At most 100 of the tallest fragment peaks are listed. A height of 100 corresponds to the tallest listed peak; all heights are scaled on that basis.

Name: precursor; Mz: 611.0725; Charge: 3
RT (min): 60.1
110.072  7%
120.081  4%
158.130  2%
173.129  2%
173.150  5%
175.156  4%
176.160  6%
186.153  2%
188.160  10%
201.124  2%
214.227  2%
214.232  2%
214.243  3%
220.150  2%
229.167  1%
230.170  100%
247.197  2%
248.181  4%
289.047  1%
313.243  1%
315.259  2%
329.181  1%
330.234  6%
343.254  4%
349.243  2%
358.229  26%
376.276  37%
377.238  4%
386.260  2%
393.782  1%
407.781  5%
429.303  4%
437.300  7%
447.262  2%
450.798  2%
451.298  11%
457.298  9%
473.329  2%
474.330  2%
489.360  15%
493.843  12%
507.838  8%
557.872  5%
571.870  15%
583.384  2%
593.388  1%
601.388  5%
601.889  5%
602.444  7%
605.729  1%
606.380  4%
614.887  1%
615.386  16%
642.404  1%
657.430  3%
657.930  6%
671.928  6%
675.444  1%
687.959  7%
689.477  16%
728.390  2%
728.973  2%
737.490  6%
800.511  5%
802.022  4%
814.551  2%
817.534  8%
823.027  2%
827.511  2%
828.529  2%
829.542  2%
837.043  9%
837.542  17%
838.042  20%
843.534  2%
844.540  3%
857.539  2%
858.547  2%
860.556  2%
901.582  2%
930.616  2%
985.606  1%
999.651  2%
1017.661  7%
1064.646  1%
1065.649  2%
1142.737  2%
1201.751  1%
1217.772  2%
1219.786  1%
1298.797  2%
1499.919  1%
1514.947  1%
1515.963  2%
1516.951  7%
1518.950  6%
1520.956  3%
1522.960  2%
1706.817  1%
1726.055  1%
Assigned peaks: 376.276 [y(1)], 489.360 [y(2)], 602.444 [y(3)], 689.477 [y(4)], 817.534 [y(5)], 930.616 [y(6)], 1017.661 [y(7)], 687.959 [y(8)^2], 737.490 [y(9)^2], 358.229 [b(1)], 457.298 [b(2)], 814.551 [b(3)], 407.781 [b(3)^2], 901.582 [b(4)], 451.298 [b(4)^2], 507.838 [b(5)^2], 1142.737 [b(6)], 571.870 [b(6)^2], 615.386 [b(7)^2], 671.928 [b(8)^2], 800.511 [y(5)-17], 728.973 [y(9)-17^2], 606.380 [b(7)-18^2], 330.234 [a(1)], 429.303 [a(2)], 173.129 [internal SL-28], 201.124 [internal SL], 329.181 [internal SLQ], 230.170 [intact tag]
Peptide: [+229.1629]-QVK[+229.1629]SLQSLLK[+229.1629], 99%
Molecular formula: C75[13C]12H154N17[15N]3O21 | Theoretical neutral mass: 1830.1911 Da | Precursor error: +2.5 ppm | Share of listed intensity explained: 58% | Protein: Myosin-7 (Myh7, Q91Z83) | Organism: Mus musculus

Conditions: organism=Mus musculus. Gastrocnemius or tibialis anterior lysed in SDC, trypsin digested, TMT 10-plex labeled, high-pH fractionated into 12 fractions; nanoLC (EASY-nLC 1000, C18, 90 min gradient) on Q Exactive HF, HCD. Recorded for this sample: material: skeletal muscle. Proteins were digested with trypsin. The peptides were measured on Q Exactive HF.